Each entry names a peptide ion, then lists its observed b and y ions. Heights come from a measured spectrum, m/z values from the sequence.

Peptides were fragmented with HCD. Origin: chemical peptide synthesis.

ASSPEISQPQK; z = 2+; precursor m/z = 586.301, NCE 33
147.113[0.19] "y1"
159.076[0.09] "b2"
275.171[0.03] "y2"
372.224[0.45] "y3"
463.751[1.00] "y8++"
500.283[0.03] "y4"
507.267[0.12] "y9++"
587.315[0.30] "y5"
700.399[0.36] "y6"
829.441[0.24] "y7"
926.494[0.32] "y8"
1013.526[0.06] "y9"

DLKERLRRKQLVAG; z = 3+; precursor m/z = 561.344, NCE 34
147.076[0.98] "y2"
229.118[0.58] "b2"
486.256[0.36] "b4"
598.889[0.95] "y10++"
663.410[0.20] "y11++"
718.944[1.00] "b11++"
727.457[0.42] "y12++"
768.478[0.34] "b12++"

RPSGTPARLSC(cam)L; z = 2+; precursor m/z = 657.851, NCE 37
132.102[0.11] "y1"
292.133[0.36] "y2"
398.215[0.11] "b4"
412.230[0.21] "b8++"
499.262[0.28] "b5"
512.288[0.12] "b10++"
579.800[0.14] "y11++"
592.304[0.45] "b11++"
667.352[0.21] "b7"
816.440[0.27] "y7"
974.509[0.18] "y9"
1061.541[0.30] "y10"
1158.594[1.00] "y11"

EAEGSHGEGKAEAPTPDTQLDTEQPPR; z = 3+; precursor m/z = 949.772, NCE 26
201.087[0.07] "b2"
369.224[0.81] "y3"
497.283[0.21] "y4"
527.233[0.12] "b11++"
611.242[0.25] "b6"
627.273[0.18] "b13++"
675.800[0.23] "b14++"
698.839[0.98] "y12++"
726.323[0.40] "b15++"
727.373[0.33] "y6"
749.363[0.13] "y13++"
774.850[0.07] "b16++"
797.306[0.12] "b8"
797.889[0.44] "y14++"
832.363[0.21] "b17++"
833.408[0.20] "y15++"
842.400[0.64] "y7"
882.887[0.10] "b18++"
933.447[0.07] "y17++"
946.917[0.16] "b19++"
955.484[0.51] "y8"
982.422[0.10] "b10"
1053.460[0.09] "b11"
1083.543[0.21] "y9"
1119.038[0.21] "y21++"
1182.502[0.14] "b12"
1184.591[0.42] "y10"
1187.567[0.08] "y22++"
1253.539[0.63] "b13"
1299.618[0.08] "y11"
1396.670[1.00] "y12"
1451.640[0.17] "b15"
1497.718[0.13] "y13"
1594.771[0.14] "y14"

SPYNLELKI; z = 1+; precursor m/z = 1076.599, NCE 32
185.092[0.09] "b2"
260.197[0.15] "y2"
348.155[0.25] "b3"
373.281[0.13] "y3"
462.198[0.66] "b4"
502.324[0.18] "y4"
575.282[0.72] "b5"
615.408[0.13] "y5"
704.325[1.00] "b6"
729.451[0.21] "y6"
817.409[0.44] "b7"
945.504[0.17] "b8"

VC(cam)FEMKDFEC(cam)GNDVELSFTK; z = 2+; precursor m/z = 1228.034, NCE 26
248.160[0.31] "y2"
260.106[0.30] "b2"
395.229[0.35] "y3"
407.175[0.17] "b3"
482.261[0.93] "y4"
536.217[0.83] "b4"
595.345[0.38] "y5"
667.258[0.33] "b5"
724.388[0.62] "y6"
823.456[0.90] "y7"
894.909[0.35] "y15++"
910.380[1.00] "b7"
960.429[0.22] "y16++"
1030.924[0.18] "b17++"
1057.448[0.36] "b8"
1098.485[0.79] "y18++"
1109.547[0.56] "y10"
1178.500[0.27] "y19++"
1186.491[0.26] "b9"
1269.578[0.64] "y11"
1398.621[0.59] "y12"
1545.689[0.34] "y13"
1660.716[0.88] "y14"

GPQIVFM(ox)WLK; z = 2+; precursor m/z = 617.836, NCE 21
147.113[0.38] "y1"
260.197[0.06] "y2"
283.140[0.40] "b3"
396.224[0.55] "b4"
495.293[0.49] "b5"
589.326[0.11] "y9++"
593.312[0.09] "y4"
642.361[0.11] "b6"
740.380[1.00] "y5"
839.448[0.98] "y6"
952.532[0.55] "y7"
1080.591[0.08] "y8"
1088.560[0.26] "b9"

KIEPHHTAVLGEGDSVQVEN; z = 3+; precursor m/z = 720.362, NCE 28
133.061[0.71] "y1"
242.186[0.02] "b2"
262.103[0.33] "y2"
361.172[0.16] "y3"
371.229[0.11] "b3"
371.703[0.01] "b6++"
422.227[0.02] "b7++"
457.746[0.07] "b8++"
489.230[0.07] "y4"
507.280[0.14] "b9++"
563.822[0.10] "b10++"
592.333[0.06] "b11++"
605.341[0.05] "b5"
656.854[0.20] "b12++"
675.331[0.02] "y6"
685.365[0.06] "b13++"
742.399[0.06] "b6"
742.878[0.29] "b14++"
786.394[0.69] "b15++"
835.928[0.46] "b16++"
847.379[0.03] "y8"
899.958[1.00] "b17++"
914.484[0.06] "b8"
949.492[0.38] "b18++"
1013.553[0.08] "b9"
1014.013[0.19] "b19++"
1126.637[0.08] "b10"
1312.701[0.02] "b12"

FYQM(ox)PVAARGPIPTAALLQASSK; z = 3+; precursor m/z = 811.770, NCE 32
147.113[0.09] "y1"
234.145[0.11] "y2"
311.139[0.18] "b2"
321.177[0.13] "y3"
392.214[0.13] "y4"
439.198[0.30] "b3"
520.273[0.11] "y5"
543.811[0.09] "y11++"
586.233[0.08] "b4"
633.357[0.13] "y6"
746.441[0.08] "y7"
790.960[0.08] "y16++"
817.478[0.10] "y8"
826.478[0.17] "y17++"
876.012[0.07] "y18++"
888.515[0.08] "y9"
924.539[1.00] "y19++"
957.519[0.04] "b18++"
998.056[0.19] "y20++"
1021.548[0.08] "b19++"
1062.086[0.08] "y21++"
1086.615[0.20] "y11"

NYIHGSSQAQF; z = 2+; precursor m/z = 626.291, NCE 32
166.086[0.64] "y1"
278.114[0.28] "b2"
294.145[0.22] "y2"
444.204[0.26] "b8++"
528.257[0.31] "b4"
585.278[0.15] "b5"
672.310[0.25] "b6"
759.342[0.28] "b7"
887.401[0.95] "b8"
958.438[1.00] "b9"
974.469[0.23] "y9"
1086.496[0.21] "b10"